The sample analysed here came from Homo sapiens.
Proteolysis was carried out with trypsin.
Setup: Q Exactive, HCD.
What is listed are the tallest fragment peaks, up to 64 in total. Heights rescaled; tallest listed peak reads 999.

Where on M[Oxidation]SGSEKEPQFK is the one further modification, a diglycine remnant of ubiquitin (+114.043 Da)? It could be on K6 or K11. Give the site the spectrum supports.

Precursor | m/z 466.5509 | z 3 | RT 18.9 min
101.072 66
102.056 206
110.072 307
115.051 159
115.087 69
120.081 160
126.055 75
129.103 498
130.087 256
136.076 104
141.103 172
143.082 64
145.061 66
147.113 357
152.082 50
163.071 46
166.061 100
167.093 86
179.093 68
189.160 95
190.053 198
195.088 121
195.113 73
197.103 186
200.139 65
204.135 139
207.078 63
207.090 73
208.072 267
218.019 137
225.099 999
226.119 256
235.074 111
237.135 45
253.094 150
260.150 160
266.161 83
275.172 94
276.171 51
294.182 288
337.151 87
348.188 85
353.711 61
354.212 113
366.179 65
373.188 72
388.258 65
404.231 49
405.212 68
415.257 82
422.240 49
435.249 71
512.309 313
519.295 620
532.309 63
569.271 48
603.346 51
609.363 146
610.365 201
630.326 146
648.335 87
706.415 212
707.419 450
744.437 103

ion(s): y1 at 147.113, y2 at 294.182 and y4 at 519.295 | fits: K6 | does not fit: K11. Site assignment: K6 (M[Oxidation]SGSEK[GG]EPQFK).

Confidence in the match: 0.99
Interpreted peaks:
y4: 519.295
y1-H2O: 129.103
y1: 147.113
y2: 294.182
y1-NH3: 130.087
imm(E): 102.056
imm(F): 120.081
y4²⁺: 260.150
y5-H2O: 630.326
b2: 235.074
y5: 648.335
PQF internal: 373.188
y3-NH3: 405.212
imm(Q): 101.072
a2: 207.078
y2-H2O: 276.171
y3-H2O: 404.231
y3: 422.240